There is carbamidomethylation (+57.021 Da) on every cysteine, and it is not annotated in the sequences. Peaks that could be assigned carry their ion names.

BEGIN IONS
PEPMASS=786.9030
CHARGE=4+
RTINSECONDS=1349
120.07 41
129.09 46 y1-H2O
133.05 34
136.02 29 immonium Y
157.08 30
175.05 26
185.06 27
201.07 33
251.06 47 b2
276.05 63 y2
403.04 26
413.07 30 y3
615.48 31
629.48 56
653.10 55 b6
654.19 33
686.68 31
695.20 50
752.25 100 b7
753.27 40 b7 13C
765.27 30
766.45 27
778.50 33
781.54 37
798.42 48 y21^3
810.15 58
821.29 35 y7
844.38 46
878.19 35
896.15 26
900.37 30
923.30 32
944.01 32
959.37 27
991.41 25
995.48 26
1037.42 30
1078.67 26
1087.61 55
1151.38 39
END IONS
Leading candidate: HLMAAEVPPMKPDVLITESTYGTHIHEK (90%)
Chemical formula: C140H222N36O42S2; Calculated monoisotopic mass: 3143.5784 Da; Error: +1.4 ppm; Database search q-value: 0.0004; Neutral mass: 3143.583 Da; Residues the ladder does not order: H1-L2, M3-E6, P8-Y21, G22-I25, E27-K28

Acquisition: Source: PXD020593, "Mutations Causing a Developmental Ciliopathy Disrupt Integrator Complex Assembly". Species in the dataset: Drosophila melanogaster and Homo sapiens. Nuclear extracts, anti-FLAG agarose immunoprecipitation, S-Trap digestion with trypsin; nanoLC-MS/MS on C18 PepMap column, Orbitrap Fusion, positive mode top-speed DDA with ion-trap CID MS/MS, label free. Sample details: strain: S2. The peptides result from digestion with trypsin. The mass spectrometer used for acquisition was Orbitrap Fusion. Expect fragment mass errors of up to 0.5 m/z.